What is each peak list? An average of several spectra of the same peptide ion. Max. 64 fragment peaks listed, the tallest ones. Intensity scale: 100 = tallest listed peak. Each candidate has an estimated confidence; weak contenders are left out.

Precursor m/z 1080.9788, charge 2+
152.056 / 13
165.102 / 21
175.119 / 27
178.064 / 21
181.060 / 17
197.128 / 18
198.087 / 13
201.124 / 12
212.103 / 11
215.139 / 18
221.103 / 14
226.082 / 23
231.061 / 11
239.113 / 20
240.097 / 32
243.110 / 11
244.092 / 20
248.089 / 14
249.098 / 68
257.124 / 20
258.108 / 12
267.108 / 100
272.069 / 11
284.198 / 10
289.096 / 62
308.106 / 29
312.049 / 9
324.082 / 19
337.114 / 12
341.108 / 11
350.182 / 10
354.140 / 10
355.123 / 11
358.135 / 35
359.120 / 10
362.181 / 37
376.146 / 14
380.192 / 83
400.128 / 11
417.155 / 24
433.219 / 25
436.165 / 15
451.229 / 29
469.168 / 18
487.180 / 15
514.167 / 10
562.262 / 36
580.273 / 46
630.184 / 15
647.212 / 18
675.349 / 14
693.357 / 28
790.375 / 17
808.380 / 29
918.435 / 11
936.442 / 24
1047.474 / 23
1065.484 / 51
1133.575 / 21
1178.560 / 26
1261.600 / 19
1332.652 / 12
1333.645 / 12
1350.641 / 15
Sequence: EHIAELDQEITAFC[+57.0215]QQND [0.99]
Intensity explained: 76%
Residues the ladder does not order: E1-H2, T11-A12, F13-Q15, N17-D18
Ion assignments:
m/z 248.09: y2
m/z 376.15: y3
m/z 267.11: b2
m/z 380.19: b3
m/z 451.23: b4
m/z 580.27: b5
m/z 693.36: b6
m/z 808.38: b7
m/z 936.44: b8
m/z 1065.48: b9
m/z 1178.56: b10
m/z 1350.64: b12
m/z 231.06: y2-NH3
m/z 358.14: y3-H2O
m/z 359.12: y3-NH3
m/z 487.18: y4-NH3
m/z 647.21: y5-NH3
m/z 249.10: b2-H2O
m/z 362.18: b3-H2O
m/z 433.22: b4-H2O
m/z 562.26: b5-H2O
m/z 675.35: b6-H2O
m/z 790.38: b7-H2O
m/z 918.44: b8-H2O
m/z 1047.47: b9-H2O
m/z 1261.60: b11-H2O
m/z 1332.65: b12-H2O
m/z 239.11: a2
m/z 197.13: IT-H2O internal
m/z 215.14: IT internal
m/z 240.10: QE-H2O internal
m/z 243.11: QN internal
m/z 244.09: DQ internal
m/z 257.12: QQ internal
m/z 258.11: QE internal
m/z 289.10: C[+57.0215]Q internal
m/z 308.11: FC[+57.0215] internal
m/z 417.16: C[+57.0215]QQ internal
m/z 436.17: FC[+57.0215]Q internal
m/z 1333.65: b12-H2O M+1

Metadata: Species of origin: Escherichia coli. MS2 fragmentation method: HCD.